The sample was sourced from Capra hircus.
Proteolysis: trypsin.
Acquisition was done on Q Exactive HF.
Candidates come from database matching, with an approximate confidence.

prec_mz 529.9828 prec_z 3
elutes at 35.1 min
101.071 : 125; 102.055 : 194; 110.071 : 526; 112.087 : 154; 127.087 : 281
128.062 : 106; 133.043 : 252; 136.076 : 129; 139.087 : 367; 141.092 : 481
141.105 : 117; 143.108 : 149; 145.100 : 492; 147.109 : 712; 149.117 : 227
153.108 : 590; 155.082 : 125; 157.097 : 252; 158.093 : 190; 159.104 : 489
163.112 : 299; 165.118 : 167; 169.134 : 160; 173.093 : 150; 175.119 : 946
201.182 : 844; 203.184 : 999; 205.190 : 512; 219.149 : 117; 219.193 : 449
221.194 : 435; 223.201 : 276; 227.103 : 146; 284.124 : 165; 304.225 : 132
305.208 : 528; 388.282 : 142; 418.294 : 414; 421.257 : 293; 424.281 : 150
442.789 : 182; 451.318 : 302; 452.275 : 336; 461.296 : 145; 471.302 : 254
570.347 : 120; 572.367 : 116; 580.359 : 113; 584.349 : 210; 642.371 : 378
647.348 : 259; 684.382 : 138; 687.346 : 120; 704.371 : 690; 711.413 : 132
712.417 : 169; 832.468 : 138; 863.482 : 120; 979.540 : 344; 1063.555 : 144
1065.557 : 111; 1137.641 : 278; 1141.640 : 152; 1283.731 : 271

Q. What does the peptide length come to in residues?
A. 8 residues.

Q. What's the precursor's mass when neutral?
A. 1586.927 Da, calculated as (m/z − 1.00728) × 3.

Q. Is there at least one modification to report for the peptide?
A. Yes, the following: an iTRAQ 8-plex tag on the N-terminus and an iTRAQ 8-plex tag on K2.

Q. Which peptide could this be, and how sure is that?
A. [iTRAQ8plex]-FK[iTRAQ8plex]GPEFVR
Estimated probability: 0.99
Lower-ranked matches: none close

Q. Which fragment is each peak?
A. 102.06 imm. E, 112.09 imm. R-NH3, 158.09 y(1)-NH3, 175.12 y(1), 421.26 y(3), 424.28 a(1), 442.79 b(2)^2+, 452.28 b(1), 471.30 b(3)^2+, 584.35 b(5)^2+, 647.35 y(5), 687.35 y(6)-NH3, 704.37 y(6)